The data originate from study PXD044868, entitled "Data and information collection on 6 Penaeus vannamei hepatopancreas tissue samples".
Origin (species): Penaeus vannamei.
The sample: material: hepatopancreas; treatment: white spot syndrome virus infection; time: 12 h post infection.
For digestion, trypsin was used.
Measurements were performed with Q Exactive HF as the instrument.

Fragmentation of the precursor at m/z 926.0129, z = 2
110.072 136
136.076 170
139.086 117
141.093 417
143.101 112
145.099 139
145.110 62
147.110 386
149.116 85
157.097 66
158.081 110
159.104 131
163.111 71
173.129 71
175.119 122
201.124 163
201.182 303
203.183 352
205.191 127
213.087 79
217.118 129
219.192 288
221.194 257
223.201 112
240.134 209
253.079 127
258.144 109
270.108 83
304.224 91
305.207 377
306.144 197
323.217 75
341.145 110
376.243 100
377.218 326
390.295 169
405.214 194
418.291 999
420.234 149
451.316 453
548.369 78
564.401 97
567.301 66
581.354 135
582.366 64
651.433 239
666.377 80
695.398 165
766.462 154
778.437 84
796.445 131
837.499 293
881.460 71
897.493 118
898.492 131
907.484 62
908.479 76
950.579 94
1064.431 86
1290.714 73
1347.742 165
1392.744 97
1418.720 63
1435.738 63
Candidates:
- VTGFVGPDQLADSLK[+304.2054] | 99%
Theoretical neutral mass: 1850.0092 Da
Backbone bonds with an ion: 11 of 14
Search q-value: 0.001
Protein's organism: Penaeus vannamei
Order not shown by the fragments: V1-T2, P7-Q9
Marked peaks: [(451.32, "y_1"), (377.22, "a_4"), (837.50, "y_5"), (651.43, "y_3"), (240.13, "b_3-H2O"), (306.14, "internal-TGF"), (405.21, "b_4"), (1347.74, "y_10"), (201.12, "b_2"), (766.46, "y_4"), (341.15, "internal-PDQ"), (258.14, "b_3"), (564.40, "y_2"), (950.58, "y_6"), (270.11, "internal-GPD"), (1290.71, "y_9"), (173.13, "a_2")]